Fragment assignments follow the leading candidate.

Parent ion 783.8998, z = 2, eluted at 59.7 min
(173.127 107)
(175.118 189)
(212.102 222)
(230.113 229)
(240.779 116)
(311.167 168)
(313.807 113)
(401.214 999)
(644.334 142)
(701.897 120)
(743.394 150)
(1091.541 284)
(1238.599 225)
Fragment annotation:
175.118,y1
401.214,y3
644.334,y5
743.394,y6
1091.541,y9
1238.599,y10
230.113,b3
212.102,b3-18
311.167,b4-18
Putative peptide: GATVFGYQVKDPER (0.99)
Modifications: none
Bonds covered: 7 of 13
Source protein: Glucose-1-phosphate thymidylyltransferase (cps2L, Q9ZIH6)
Location: 129-142
Precursor neutral mass: 1565.785 Da

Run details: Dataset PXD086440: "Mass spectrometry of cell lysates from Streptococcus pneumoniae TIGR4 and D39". The study covers Streptococcus pneumoniae TIGR4 and Streptococcus pneumoniae D39. Cell lysates of Streptococcus pneumoniae strains TIGR4, a TIGR4 prp deletion mutant and D39 were fractionated by size-exclusion chromatography to identify an unknown protease. Protein bands from SDS-PAGE of the collected fractions were excised and identified by LC-MS/MS. Conditions of this sample: strain: D39; genotype: wild type; material: cell lysate; extract: size-exclusion fractions 4-5, >10 kDa, SDS-PAGE band. The protein sample was treated with trypsin for digestion. The peptide ions were fragmented by HCD; the mass spectrometer was Q Exactive HF.